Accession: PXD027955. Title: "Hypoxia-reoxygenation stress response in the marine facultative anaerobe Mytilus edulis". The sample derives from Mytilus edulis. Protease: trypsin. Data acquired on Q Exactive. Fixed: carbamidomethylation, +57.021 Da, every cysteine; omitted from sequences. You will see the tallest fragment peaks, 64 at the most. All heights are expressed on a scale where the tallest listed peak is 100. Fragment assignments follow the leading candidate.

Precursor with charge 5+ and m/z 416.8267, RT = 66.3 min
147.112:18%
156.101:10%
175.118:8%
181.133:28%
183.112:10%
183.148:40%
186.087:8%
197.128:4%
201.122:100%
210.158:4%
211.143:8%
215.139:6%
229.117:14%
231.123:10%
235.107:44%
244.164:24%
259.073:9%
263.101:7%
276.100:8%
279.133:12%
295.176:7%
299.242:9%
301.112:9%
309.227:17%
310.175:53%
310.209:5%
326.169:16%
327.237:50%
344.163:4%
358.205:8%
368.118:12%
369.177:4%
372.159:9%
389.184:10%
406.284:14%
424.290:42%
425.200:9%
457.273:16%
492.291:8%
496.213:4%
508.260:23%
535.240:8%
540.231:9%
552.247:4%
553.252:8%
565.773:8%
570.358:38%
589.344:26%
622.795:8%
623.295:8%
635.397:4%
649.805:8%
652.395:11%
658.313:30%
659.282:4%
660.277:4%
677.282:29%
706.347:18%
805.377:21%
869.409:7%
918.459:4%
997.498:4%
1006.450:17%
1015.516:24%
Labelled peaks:
y1+	147.11
y2+	310.18
y3+	425.20
y4+	540.23
y5+	677.28
y6+	805.38
y7+	918.46
y8+	1015.52
y8++	508.26
y9++	565.77
y10++	622.80
y11++	658.31
b3+	327.24
b4+	424.29
b6+	652.40
y5-H2O+	659.28
y8-H2O+	997.50
y11-NH3++	649.81
y12-NH3++	706.35
b2-H2O+	210.16
b2-NH3+	211.14
b3-H2O+	309.23
b3-NH3+	310.21
b4-H2O+	406.28
a3+	299.24
int(AN)	186.09
int(VP)	197.13
int(ID-CO)	201.12
int(ID)	229.12
int(AND)	301.11
int(PID)	326.17
int(HDD)	368.12
int(KHDD)	496.21
y10++ iso1	623.30
Hits:
1) KVVPIDIANDPIKHDDYK	99%
Elemental formula: C94H150N24O29
Mass error: -1.4 ppm
Explained intensity: 60%
Bonds covered: 14 of 17
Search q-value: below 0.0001
From protein: Phosphatidylinositol transfer protein N-terminal domain-containing protein (MEDL_17288, A0A8S3R4W8)
Location: 156-173
Organism: Mytilus edulis